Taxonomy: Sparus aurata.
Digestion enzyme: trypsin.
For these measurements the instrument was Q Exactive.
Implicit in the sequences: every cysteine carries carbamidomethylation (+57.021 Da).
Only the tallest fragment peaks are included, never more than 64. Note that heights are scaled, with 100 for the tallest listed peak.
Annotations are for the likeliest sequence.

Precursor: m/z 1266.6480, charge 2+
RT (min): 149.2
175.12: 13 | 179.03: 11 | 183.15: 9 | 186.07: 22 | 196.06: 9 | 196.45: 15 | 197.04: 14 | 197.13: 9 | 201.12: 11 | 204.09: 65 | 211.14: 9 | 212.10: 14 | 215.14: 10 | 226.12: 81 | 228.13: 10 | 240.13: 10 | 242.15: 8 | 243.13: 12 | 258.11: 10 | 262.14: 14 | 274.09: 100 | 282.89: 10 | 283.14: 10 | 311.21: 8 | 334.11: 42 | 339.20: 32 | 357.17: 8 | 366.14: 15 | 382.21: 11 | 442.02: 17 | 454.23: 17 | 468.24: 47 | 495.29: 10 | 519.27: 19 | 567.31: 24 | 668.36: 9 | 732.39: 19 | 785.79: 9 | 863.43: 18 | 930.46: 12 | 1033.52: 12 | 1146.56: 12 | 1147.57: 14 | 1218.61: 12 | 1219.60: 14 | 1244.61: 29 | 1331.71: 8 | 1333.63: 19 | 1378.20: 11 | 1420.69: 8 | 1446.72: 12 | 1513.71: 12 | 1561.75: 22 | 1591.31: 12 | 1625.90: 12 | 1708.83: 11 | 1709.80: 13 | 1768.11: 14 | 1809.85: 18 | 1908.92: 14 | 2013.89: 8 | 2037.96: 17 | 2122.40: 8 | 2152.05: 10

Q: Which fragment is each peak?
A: 262.14 y2 | 339.20 internal PQI | 382.21 b4 | 468.24 internal PQIE | 495.29 b5 | 519.27 y5 | 567.31 internal PQIEV | 668.36 internal PQIEVT | 732.39 y7 | 863.43 y8 | 1033.52 y10 | 1147.57 y11 | 1218.61 y12 | 1333.63 y13 | 1446.72 y14 | 1561.75 y15 | 1708.83 y16 | 1809.85 y17 | 1908.92 y18 | 2037.96 y19

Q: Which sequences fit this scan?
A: GVPQIEVTFDIDANGIMNVSAVDK 0.90

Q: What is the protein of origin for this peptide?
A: Heat shock protein 8 (HSPA8, A0A671U983), residues 470 to 493.

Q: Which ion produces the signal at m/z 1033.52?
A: Identity of m/z 1033.52: y10 - the last 10 residues (GIMNVSAVDK), charge 1+.